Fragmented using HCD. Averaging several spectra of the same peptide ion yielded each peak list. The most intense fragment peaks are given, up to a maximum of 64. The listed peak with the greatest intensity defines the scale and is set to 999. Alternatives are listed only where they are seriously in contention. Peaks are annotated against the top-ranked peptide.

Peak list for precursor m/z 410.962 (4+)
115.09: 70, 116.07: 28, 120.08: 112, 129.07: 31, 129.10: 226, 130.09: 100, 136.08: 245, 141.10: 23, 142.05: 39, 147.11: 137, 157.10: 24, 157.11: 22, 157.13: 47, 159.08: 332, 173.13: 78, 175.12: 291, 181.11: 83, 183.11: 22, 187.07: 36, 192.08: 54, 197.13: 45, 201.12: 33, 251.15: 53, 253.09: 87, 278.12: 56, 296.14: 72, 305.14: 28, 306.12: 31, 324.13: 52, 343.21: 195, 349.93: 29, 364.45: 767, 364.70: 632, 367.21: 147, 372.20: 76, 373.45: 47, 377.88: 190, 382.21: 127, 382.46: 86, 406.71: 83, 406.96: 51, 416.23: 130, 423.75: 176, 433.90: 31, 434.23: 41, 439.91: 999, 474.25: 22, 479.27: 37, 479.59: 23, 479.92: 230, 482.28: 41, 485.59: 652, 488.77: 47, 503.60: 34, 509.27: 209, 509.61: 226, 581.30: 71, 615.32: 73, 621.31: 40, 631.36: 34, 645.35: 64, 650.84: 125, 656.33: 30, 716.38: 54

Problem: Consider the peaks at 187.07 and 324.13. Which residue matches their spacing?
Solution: The gap amounts to 137.06; the matching residue is histidine (H) at residue mass 137.06.

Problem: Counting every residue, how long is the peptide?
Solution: Residue count: 14.

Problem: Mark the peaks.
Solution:
439.91	y_11+++
364.45	y_12++++
485.59	y_12+++
364.70	y_12++++ M+1
159.08	a_2
175.12	y_1
136.08	Imm-Y
509.61	y_13+++ M+1
509.27	y_13+++
343.21	y_3
377.88	y_9+++
423.75	y_7++
367.21	y_6++
416.23	y_10+++
382.21	y_13++++
650.84	y_11-NH3++
382.46	y_13++++ M+1
406.71	precursor-NH3++++
615.32	y_10-NH3++
296.14	a_3
645.35	y_5-NH3
716.38	y_6-NH3
324.13	b_3
406.96	precursor-NH3++++ M+1
482.28	y_4-NH3
479.27	y_8-H2O++
187.07	b_2
306.12	b_3-H2O
157.11	y_1-H2O

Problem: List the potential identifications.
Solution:
1. N[+0.9840]AHADREIAYRPAR | 0.99